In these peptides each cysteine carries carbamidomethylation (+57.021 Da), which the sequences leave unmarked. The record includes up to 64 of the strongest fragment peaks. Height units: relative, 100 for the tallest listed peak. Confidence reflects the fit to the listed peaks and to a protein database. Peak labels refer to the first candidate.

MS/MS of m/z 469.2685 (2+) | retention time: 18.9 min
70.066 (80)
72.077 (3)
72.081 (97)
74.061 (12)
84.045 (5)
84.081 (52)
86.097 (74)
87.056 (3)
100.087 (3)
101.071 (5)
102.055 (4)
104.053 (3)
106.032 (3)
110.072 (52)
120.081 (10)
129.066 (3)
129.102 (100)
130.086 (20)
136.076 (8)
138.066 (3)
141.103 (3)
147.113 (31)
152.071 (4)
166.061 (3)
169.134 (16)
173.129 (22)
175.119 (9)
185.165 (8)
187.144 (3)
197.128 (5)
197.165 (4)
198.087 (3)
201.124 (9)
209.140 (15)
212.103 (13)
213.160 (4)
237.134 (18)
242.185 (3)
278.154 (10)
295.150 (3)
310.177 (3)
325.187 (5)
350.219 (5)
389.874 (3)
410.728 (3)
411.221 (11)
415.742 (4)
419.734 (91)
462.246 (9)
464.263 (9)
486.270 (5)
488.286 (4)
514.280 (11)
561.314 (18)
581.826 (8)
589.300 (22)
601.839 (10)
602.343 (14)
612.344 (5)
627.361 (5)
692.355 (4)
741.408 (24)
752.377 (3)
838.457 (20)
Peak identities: 129.102 = y1-H2O, 72.081 = V immonium, 419.734 = y7²⁺, 70.066 = P immonium, 86.097 = L/I immonium, 84.081 = K-NH3 immonium, 110.072 = H immonium, 147.113 = y1, 741.408 = y6, 838.457 = y7, 130.086 = y1-NH3, 561.314 = b5, 237.134 = int HV, 169.134 = a2, 209.140 = int HV-CO, 212.103 = int PN, 514.280 = y4, 411.221 = y7-NH3²⁺, 278.154 = y2, 462.246 = int PNLH, 464.263 = int NLHV, 325.187 = int PNL, 627.361 = y5, 197.128 = b2, 350.219 = int LHV, 692.355 = int PNLHVM, 87.056 = N immonium, 104.053 = M immonium
Interpretation: VPNLHVMK (confidence 99%)
Modifications: none | Theoretical neutral mass: 936.5215 Da | Error: +1.0 ppm | Intensity explained: 78% | Cleavages seen: 7 of 7 | Observed mass: 936.522 Da

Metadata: The sample was taken from Homo sapiens. Recorded for this sample: run type: fraction series; strain: Hep3B; material: cells; health: hepatocellular carcinoma; method: Q Exactive, data-dependent LC-MS/MS; fraction: fraction 8. Ions fragmented via HCD.